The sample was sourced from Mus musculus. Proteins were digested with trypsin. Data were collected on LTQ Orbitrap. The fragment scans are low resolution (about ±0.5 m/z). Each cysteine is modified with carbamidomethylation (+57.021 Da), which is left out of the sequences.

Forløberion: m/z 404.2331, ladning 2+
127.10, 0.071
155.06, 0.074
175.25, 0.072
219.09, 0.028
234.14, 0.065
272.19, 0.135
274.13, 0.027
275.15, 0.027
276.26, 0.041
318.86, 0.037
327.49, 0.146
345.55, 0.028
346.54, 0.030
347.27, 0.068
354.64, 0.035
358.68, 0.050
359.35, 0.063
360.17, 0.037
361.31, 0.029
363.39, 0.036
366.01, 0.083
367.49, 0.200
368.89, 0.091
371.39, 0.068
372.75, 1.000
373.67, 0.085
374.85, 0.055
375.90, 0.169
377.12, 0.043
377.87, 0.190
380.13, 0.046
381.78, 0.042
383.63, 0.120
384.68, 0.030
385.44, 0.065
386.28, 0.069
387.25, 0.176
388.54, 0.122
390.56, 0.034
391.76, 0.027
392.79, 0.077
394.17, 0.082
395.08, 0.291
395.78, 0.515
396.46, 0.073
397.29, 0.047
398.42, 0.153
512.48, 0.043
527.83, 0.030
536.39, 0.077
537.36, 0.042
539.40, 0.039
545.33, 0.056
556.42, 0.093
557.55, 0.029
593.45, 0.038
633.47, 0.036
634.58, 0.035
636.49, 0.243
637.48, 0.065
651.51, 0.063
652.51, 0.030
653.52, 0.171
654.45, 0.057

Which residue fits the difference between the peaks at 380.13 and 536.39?
Measured gap 156.26 versus residue mass 156.10: a match to arginine (R).

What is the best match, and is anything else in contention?
GPPQRPR [98%]

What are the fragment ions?
127.10 (a2) | 155.06 (b2) | 175.25 (y1) | 234.14 (b3-H2O) | 272.19 (y2) | 327.49 (y5(2+)) | 375.90 (y6(2+)) | 380.13 (b4) | 536.39 (b5) | 539.40 (y4-NH3) | 556.42 (y4) | 557.55 (y4 M+1) | 633.47 (b6) | 636.49 (y5-NH3) | 637.48 (y5-NH3 M+1) | 653.52 (y5) | 654.45 (y5 M+1)

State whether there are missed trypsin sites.
Zero.

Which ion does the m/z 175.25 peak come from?
The m/z 175.25 peak is y1, meaning the last residue (R), charge 1+.

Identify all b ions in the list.
b2, b4, b5 and b6.

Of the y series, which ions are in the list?
y1, y2, y4, y5 and y6.